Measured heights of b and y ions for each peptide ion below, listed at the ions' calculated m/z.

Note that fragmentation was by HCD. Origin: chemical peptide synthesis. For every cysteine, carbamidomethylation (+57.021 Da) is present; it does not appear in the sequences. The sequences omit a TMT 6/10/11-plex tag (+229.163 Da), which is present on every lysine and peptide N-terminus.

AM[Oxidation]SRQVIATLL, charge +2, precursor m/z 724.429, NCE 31
132.102	3	y1
245.186	22	y2
301.207	10	b1
346.234	4	y3
410.221	3	b5 2+
417.271	8	y4
448.243	2	b2
457.295	8	y8 2+
459.755	10	b6 2+
516.297	27	b7 2+
551.816	34	b8 2+
602.339	100	b9 2+
658.882	97	b10 2+
913.583	5	y8
918.503	3	b6
1000.615	3	y9
1031.587	4	b7
1102.624	5	b8
1147.650	2	y10
1203.672	4	b9

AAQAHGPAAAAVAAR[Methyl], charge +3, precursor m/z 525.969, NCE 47
189.135	30	y1
260.172	2	y2
301.207	18	b1
331.209	3	y3
354.703	14	b5 2+
372.244	37	b2
383.214	17	b6 2+
430.277	4	y4
431.740	4	b7 2+
467.259	8	b8 2+
500.303	100	b3
501.314	34	y5
502.777	3	b9 2+
503.283	3	y11 2+
538.296	6	b10 2+
571.340	57	b4
572.352	30	y6
573.815	2	b11 2+
643.389	15	y7
708.399	3	b5
714.426	10	y8
765.421	3	b6
811.478	10	y9
868.500	12	y10

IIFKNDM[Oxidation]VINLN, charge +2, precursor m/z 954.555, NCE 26
246.145	3	y2
343.254	10	b1
360.188	3	y3
456.338	8	b2
473.272	3	y4
595.371	30	b6 2+
603.407	4	b3
668.889	10	b7 2+
718.423	25	b8 2+
774.965	59	b9 2+
831.986	76	b10 2+
888.528	100	b11 2+
960.665	5	b4
1189.734	12	b6
1336.770	4	b7
1435.838	9	b8
1452.772	4	y10
1548.922	11	b9
1565.856	4	y11

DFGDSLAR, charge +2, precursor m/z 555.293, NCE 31
175.119	53	y1
246.156	4	y2
345.197	25	b1
359.240	2	y3
446.272	100	y4
492.266	5	b2
549.287	4	b3
561.299	2	y5
618.321	7	y6
664.314	85	b4
751.346	27	b5
765.389	27	y7
864.430	24	b6
935.467	21	b7